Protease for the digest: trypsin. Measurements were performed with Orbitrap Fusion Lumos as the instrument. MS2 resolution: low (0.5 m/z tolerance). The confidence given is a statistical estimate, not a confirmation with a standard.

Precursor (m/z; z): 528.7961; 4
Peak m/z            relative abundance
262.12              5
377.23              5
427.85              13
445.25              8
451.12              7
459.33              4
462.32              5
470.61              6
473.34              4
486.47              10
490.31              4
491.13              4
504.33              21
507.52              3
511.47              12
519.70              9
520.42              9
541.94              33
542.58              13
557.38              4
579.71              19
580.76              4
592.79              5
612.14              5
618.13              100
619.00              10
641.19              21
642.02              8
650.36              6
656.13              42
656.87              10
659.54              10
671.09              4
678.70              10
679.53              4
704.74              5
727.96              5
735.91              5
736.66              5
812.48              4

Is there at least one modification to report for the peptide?
No.

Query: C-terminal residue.
R (arginine).

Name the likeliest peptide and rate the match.
FNDIITKPLVAGALEAFHR (prob. 0.99)

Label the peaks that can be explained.
262.12 -> b2, 377.23 -> b3, 427.85 -> y12³⁺, 459.33 -> y3, 486.47 -> y9²⁺, 490.31 -> b4, 504.33 -> y14³⁺, 541.94 -> y15³⁺, 579.71 -> y16³⁺, 618.13 -> y17³⁺, 641.19 -> y12²⁺ or y5-H2O, 656.13 -> y18³⁺, 659.54 -> y5, 671.09 -> b13²⁺

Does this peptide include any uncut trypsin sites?
No missed cleavages.

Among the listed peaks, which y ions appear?
y3, y5, y9, y12, y14, y15, y16, y17 and y18.

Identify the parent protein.
6,7-dimethyl-8-ribityllumazine synthase (SELMODRAFT_154058, D8SBQ1), residues 81 to 99 (shared; other genes: 1).

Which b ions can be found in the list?
b2, b3, b4 and b13.